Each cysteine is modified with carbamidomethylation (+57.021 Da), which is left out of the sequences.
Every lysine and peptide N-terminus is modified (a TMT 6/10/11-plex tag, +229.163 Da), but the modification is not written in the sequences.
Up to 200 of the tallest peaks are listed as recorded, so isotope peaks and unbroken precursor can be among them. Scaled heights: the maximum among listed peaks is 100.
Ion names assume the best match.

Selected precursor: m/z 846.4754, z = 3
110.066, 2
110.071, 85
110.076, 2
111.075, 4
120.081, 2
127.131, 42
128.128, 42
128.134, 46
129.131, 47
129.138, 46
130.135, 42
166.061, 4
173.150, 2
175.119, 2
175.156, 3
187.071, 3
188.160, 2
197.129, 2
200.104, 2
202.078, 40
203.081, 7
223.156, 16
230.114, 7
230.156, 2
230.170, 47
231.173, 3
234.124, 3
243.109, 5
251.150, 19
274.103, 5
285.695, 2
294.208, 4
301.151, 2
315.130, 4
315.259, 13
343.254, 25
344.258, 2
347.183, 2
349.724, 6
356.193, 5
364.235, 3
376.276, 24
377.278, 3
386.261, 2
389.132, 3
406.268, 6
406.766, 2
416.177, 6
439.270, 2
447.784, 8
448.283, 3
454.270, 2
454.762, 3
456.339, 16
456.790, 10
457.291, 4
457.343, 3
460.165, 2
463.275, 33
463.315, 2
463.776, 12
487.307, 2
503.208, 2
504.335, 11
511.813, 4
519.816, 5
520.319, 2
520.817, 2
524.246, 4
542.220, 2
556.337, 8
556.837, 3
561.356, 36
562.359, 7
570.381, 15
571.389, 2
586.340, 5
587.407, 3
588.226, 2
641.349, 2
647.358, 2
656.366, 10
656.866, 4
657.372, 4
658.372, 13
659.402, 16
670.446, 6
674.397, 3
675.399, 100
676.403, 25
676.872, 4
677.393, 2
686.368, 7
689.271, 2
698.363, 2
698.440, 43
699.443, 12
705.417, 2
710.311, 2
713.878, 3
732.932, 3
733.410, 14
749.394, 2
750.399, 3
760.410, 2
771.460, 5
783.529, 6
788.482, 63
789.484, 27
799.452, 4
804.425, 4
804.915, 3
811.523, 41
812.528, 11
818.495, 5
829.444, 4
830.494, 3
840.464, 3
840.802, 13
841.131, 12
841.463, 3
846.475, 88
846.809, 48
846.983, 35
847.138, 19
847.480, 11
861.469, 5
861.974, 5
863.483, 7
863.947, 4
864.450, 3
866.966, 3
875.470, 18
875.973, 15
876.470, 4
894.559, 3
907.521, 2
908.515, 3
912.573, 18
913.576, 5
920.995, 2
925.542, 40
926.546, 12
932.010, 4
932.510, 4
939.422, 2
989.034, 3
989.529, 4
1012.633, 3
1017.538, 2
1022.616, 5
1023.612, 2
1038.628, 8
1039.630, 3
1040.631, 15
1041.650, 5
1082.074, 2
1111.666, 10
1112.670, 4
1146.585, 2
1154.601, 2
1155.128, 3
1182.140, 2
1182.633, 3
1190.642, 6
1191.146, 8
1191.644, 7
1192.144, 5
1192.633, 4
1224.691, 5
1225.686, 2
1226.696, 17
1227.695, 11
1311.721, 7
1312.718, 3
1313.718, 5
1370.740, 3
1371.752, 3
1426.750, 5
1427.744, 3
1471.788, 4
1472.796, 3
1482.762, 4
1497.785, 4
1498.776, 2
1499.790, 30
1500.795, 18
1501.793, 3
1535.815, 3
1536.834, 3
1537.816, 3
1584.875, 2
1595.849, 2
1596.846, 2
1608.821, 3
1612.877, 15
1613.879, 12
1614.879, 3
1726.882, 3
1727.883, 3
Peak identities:
- 376.276: y1 +K
- 504.335: y2 +Q
- 561.356: y3 +G
- 675.399: y4 +N
- 788.482: y5 +I
- 925.542: y6 +H
- 463.275: y6(2+)
- 1038.628: y7 +I
- 519.816: y7(2+)
- 1224.691: y9 +GE
- 1311.721: y10 +S
- 656.366: y10(2+)
- 1426.750: y11 +D
- 713.878: y11(2+)
- 1497.785: y12 +A
- 749.394: y12(2+)
- 1726.882: y14 +TQ
- 863.947: y14(2+)
- 343.254: b1 +I
- 456.339: b2 +I
- 570.381: b3 +N
- 698.440: b4 +Q
- 811.523: b5 +I
- 912.573: b6 +T
- 1040.631: b7 +Q
- 1111.666: b8 +A
- 1226.696: b9 +D
- 1313.718: b10 +S
- 1370.740: b11 +G
- 1499.790: b12 +E
- 1612.877: b13 +I
- 875.470: b14(2+) +H
- 932.010: b15(2+) +I
- 989.034: b16(2+) +N
- 1017.538: b17(2+) +G
- 487.307: y2-17
- 658.372: y4-17
- 771.460: y5-17
- 908.515: y6-17
- 454.762: y6-17(2+)
- 647.358: y10-18(2+)
- 1608.821: y13-17
- 804.425: y13-18(2+)
- 804.915: y13-17(2+)
- 894.559: b6-18
- 1022.616: b7-18
- 1482.762: b12-17
- 1595.849: b13-17
- 315.259: a1
- 670.446: a4
- 783.529: a5
- 1012.633: a7
- 1471.788: a12
- 1584.875: a13
- 840.464: precursor-18(3+)
- 840.802: precursor-17(3+)
- 846.475: precursor(3+)
- 187.071: int(AD)
- 200.104: int(QA)
- 223.156: int(IH-28)
- 230.114: int(TQ)
- 243.109: int(NQ)
- 251.150: int(IH)
- 274.103: int(ADS)
- 301.151: int(TQA)
- 315.130: int(QAD)
- 356.193: int(INQ)
- 364.235: int(IHI)
- 389.132: int(DSGE)
- 416.177: int(TQAD)
- 110.071: Imm-H
- 230.170: cleaved tag
- 127.131: reporter ion
- 128.128: reporter ion
- 128.134: reporter ion
- 129.131: reporter ion
- 129.138: reporter ion
- 130.135: reporter ion
- 111.075: Imm-H 13C
- 231.173: cleaved tag 13C
- 344.258: b1 13C
- 377.278: y1 13C
- 457.343: b2 13C
- 463.776: y6(2+) 13C
- 520.319: y7(2+) 13C
- 520.817: y7(2+) 13C2
- 562.359: y3 13C
- 571.389: b3 13C
- 656.866: y10(2+) 13C
- 657.372: y10(2+) 13C2
- 676.403: y4 13C
- 699.443: b4 13C
- 789.484: y5 13C
- 812.528: b5 13C
- 841.131: precursor-17(3+) 13C
- 841.463: precursor-17(3+) 13C2
- 846.809: precursor(3+) 13C
- 847.138: precursor(3+) 13C2
- 847.480: precursor(3+) 13C3
- 864.450: y14(2+) 13C
- 875.973: b14(2+) 13C
- 876.470: b14(2+) 13C2
- 913.576: b6 13C
- 926.546: y6 13C
- 932.510: b15(2+) 13C
- 989.529: b16(2+) 13C
- 1023.612: b7-18 13C
- 1039.630: y7 13C
- 1112.670: b8 13C
- 1225.686: y9 13C
- 1227.695: b9 13C
- 1312.718: y10 13C
- 1371.752: b11 13C
- 1427.744: y11 13C
- 1472.796: a12 13C
- 1498.776: y12 13C
- 1500.795: b12 13C
- 1501.793: b12 13C2
- 1596.846: b13-17 13C
- 1613.879: b13 13C
- 1614.879: b13 13C2
- 1727.883: y14 13C
Best hit: IINQITQADSGEIHINGQK
Match confidence: firm, 99%
Mods: only the fixed ones; Formula: C104[13C]8H187N29[15N]2O35; Precursor error: +1.1 ppm; Explained intensity: 82%; From protein: ABC transporter ATP-binding protein (EU348_04915, A0A411DJI4); Residues: 48-66; Stretches of unproven order: none

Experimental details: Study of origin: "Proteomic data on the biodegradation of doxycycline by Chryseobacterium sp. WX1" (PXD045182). Species: Chryseobacterium sp. P567. Sample details: strain: WX1; material: cells; time: 24 h; medium: doxycycline degradation medium. Proteins were cut into peptides with trypsin. Precursors were fragmented using HCD; instrument: Orbitrap Exploris 480.